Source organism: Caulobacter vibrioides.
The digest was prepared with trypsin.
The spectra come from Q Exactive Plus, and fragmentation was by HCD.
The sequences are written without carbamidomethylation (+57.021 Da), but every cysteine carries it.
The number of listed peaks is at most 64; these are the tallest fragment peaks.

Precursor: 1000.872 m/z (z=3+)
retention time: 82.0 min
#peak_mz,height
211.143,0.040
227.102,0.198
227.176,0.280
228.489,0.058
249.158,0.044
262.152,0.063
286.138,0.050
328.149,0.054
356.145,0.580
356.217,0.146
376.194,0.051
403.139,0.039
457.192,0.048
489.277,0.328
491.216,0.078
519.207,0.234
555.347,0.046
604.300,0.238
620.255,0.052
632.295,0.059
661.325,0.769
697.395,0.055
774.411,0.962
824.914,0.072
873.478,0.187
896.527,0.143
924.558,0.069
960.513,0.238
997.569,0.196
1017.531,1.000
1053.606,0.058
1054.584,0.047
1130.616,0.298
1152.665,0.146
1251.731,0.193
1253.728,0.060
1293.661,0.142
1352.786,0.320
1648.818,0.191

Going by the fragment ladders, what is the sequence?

Precursor neutral mass is 2999.594 Da (m/z 1000.872, charge state 3+).

y ions, from the C-terminus, starting at water plus a proton (19.018):
y2 262.152: +243.134 = a gap that could be D + K, or R + S
y3 376.194: +114.042 = N
y4 489.277: +113.083 = L/I
y5 604.300: +115.023 = D
y6 661.325: +57.025 = G
y7 774.411: +113.086 = L/I
y8 873.478: +99.067 = V
y9 960.513: +87.035 = S
y10 1017.531: +57.018 = G
y11 1130.616: +113.085 = L/I
y12 1293.661: +163.045 = Y
y? 1648.818: +355.157 = unidentified residues
From the last y ion to the intact peptide (MH+): 1351.78 = unidentified residues

In the b series, reading runs from the N-terminus and begins at a proton (1.007):
b2 227.176: +226.169 = possibly L/I + L/I
b3 356.217: +129.041 = E
b? 697.395: +341.178 = unidentified residues
b? 924.558: +227.163 = a gap that could be K + V
b? 1053.606: +129.048 = E
b? 1152.665: +99.059 = V
b? 1251.731: +99.066 = V
b? 1352.786: +101.055 = T

That gives [gap 226.169]E[gap 341.178][gap 227.163]EVVT[gap 355.157]YLGSVLGDLN[gap 243.134]; these steps do not settle the rest. Each L may be isoleucine.

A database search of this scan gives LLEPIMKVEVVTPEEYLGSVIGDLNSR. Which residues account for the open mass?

The gap of 226.169 is LL, calculated 226.168.
The gap of 341.178 is PIM, calculated 341.177.
The gap of 227.163 is KV, calculated 227.163.
The gap of 355.157 is PEE, calculated 355.138.
The gap of 243.134 is SR, calculated 243.133.
Total: 2999.589 Da calculated, 2999.594 Da from the precursor.

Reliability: secure, 99%
Identified fragments: 262.152 is y2; 376.194 is y3; 489.277 is y4; 604.300 is y5; 661.325 is y6; 774.411 is y7; 873.478 is y8; 960.513 is y9; 1017.531 is y10; 1130.616 is y11; 1293.661 is y12; 1648.818 is y15; 824.914 is y15++; 227.176 is b2; 356.217 is b3; 697.395 is b6; 924.558 is b8; 1053.606 is b9; 1152.665 is b10; 1251.731 is b11; 1352.786 is b12; 211.143 is internal-PI; 227.102 is internal-EP; 286.138 is internal-IGD; 328.149 is internal-TPE; 356.145 is internal-PEE; 457.192 is internal-TPEE; 519.207 is internal-PEEY; 632.295 is internal-PEEYL